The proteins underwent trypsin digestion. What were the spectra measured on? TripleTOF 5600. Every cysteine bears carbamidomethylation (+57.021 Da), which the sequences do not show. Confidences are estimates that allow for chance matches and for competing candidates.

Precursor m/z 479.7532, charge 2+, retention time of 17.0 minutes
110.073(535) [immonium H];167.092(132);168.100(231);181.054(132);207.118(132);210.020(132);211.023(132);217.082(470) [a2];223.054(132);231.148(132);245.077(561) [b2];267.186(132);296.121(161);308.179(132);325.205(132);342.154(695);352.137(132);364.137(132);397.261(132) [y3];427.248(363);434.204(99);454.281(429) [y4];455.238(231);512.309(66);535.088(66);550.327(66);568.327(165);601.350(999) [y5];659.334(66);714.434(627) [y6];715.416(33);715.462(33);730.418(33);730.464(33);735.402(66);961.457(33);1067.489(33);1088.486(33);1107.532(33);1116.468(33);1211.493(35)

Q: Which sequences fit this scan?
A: DELFGHLK (90%)

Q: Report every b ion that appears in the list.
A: b2.

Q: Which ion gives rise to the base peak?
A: m/z 601.350 is due to y5, that is, the last 5 residues (FGHLK), charge 1+.